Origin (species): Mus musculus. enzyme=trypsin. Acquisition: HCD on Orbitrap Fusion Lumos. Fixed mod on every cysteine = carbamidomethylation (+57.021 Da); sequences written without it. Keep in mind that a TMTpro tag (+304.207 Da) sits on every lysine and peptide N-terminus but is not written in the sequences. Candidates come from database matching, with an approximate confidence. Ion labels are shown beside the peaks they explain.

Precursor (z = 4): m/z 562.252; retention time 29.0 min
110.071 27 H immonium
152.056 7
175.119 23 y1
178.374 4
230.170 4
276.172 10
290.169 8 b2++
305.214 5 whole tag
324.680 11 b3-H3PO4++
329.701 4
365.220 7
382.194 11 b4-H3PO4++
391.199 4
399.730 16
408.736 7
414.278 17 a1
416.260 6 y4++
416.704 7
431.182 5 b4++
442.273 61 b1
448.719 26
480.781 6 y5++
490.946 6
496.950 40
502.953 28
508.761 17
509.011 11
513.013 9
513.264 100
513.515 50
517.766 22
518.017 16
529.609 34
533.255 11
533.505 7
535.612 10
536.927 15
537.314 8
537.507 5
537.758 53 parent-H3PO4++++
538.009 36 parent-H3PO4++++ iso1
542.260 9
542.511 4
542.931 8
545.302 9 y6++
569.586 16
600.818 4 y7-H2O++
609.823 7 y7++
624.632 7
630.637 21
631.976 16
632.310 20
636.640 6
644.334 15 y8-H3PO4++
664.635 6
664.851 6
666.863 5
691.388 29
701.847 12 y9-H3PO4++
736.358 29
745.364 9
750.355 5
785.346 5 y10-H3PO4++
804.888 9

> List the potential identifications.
{"HHS[+79.9663]DS[+79.9663]EEEKSHR": "99%"}

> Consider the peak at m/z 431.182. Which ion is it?
The m/z 431.182 peak is b4++, meaning the first 4 residues (HHSD), charge 2+.